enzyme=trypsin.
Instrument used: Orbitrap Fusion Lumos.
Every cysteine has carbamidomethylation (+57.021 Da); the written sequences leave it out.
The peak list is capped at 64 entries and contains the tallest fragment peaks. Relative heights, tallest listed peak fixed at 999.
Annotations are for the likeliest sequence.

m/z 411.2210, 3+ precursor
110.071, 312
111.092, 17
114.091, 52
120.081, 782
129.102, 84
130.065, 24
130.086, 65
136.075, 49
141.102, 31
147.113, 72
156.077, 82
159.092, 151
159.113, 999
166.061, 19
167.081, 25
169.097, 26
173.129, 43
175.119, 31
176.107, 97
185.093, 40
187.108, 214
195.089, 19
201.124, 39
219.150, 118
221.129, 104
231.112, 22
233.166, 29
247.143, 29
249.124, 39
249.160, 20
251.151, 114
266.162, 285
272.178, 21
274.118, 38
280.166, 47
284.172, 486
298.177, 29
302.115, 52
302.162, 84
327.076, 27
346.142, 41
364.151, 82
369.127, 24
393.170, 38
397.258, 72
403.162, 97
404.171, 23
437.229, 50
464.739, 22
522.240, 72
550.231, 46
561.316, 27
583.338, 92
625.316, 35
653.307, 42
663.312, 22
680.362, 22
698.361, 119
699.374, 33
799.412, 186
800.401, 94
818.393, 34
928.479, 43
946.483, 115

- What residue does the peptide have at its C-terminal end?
  The residue is lysine (K).

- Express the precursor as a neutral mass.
  Using (m/z − 1.00728) × 3, the mass is 1230.641 Da.

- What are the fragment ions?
  147.11 -> y1 +K | 284.17 -> y2 +H | 397.26 -> y3 +I | 583.34 -> y4 +W | 698.36 -> y5 +D | 799.41 -> y6 +T | 946.48 -> y7 +F | 187.11 -> b2 +VS | 129.10 -> y1-H2O | 130.09 -> y1-NH3 | 266.16 -> y2-H2O | 928.48 -> y7-H2O | 464.74 -> y7-H2O(2+) | 169.10 -> b2-H2O | 159.11 -> a2 | 219.15 -> internal-VF-CO | 221.13 -> internal-FT-CO | 231.11 -> internal-FT-H2O | 247.14 -> internal-VF | 249.12 -> internal-FT | 251.15 -> internal-IH | 274.12 -> internal-DW-CO | 302.12 -> internal-DW | 346.14 -> internal-FTD-H2O | 364.15 -> internal-FTD | 403.16 -> internal-TDW | 437.23 -> internal-WIH | 550.23 -> internal-FTDW | 110.07 -> Imm-H | 120.08 -> Imm-F | 159.09 -> Imm-W

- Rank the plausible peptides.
  VSVFTDWIHK - near certain, 99%

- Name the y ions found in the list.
  y1, y2, y3, y4, y5, y6 and y7.